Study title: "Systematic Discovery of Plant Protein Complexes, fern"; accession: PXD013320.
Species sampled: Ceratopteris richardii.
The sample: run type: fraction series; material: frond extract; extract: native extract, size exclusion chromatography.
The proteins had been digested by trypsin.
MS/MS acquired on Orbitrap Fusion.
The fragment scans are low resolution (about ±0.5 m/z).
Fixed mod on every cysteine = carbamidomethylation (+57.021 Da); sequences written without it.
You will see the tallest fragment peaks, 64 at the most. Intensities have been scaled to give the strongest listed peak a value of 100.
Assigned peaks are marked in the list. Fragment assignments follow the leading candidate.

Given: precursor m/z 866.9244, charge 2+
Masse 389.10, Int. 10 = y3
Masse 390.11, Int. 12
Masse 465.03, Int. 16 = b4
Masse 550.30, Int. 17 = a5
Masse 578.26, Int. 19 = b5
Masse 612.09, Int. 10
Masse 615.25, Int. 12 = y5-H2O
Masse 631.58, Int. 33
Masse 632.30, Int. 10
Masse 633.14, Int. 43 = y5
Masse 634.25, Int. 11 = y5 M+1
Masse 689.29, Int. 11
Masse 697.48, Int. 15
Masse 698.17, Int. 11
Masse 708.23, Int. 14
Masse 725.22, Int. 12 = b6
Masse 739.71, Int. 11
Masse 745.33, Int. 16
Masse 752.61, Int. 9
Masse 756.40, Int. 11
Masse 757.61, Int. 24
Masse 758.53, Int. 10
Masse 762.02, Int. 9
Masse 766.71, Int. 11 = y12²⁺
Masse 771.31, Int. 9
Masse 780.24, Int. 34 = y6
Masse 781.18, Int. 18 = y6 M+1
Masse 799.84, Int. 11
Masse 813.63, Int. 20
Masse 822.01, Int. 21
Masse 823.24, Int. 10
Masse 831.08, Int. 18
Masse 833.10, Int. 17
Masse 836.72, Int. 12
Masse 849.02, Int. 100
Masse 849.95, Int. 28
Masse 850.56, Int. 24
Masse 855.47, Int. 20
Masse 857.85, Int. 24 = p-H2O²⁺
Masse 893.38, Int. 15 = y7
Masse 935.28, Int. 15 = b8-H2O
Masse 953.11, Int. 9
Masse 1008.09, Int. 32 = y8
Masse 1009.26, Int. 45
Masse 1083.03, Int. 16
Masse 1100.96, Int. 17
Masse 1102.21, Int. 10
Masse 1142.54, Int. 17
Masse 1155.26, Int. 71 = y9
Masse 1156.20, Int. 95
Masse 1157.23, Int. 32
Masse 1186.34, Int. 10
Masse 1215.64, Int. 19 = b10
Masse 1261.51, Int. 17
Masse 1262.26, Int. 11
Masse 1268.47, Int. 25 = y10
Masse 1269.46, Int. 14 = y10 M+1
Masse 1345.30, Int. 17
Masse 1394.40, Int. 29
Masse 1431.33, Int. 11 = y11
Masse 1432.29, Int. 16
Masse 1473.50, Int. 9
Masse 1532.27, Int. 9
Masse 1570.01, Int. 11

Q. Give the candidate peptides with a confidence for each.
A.
* ISTYIFDLFDENQK (0.99)

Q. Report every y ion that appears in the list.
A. y3, y5, y6, y7, y8, y9, y10, y11 and y12.

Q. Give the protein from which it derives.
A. Uncharacterized protein (KP509_32G025300, A0A8T2QU10), residues 305 to 318.

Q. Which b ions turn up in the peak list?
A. b4, b5, b6 and b10.

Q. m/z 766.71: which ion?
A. The signal at m/z 766.71 corresponds to y12²⁺, namely the last 12 residues (TYIFDLFDENQK), charge 2+.